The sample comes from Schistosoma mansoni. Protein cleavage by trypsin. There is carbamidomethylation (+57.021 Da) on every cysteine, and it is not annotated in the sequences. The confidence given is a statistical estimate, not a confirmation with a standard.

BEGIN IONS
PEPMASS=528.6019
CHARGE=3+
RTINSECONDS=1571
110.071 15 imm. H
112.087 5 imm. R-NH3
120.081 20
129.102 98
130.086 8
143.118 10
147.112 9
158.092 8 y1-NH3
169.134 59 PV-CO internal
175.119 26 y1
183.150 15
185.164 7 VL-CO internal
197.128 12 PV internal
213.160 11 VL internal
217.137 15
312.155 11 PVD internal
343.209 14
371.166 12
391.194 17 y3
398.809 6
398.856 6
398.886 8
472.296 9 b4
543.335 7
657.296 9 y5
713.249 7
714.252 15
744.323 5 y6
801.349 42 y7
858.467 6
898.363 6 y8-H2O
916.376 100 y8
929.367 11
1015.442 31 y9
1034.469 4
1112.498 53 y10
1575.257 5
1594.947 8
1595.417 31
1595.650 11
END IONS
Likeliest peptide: KVLMPVDGSEHSER
Certainty: 0.99
Runners-up: none close
Modified residues: none
Molecular formula: C66H110N20O23S
Precursor mass error: +4.1 ppm
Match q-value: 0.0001
Species: Schistosoma mansoni
Neutral mass: 1582.784 Da
Order taken from the database: K1-M4, E10-H11, S12-E13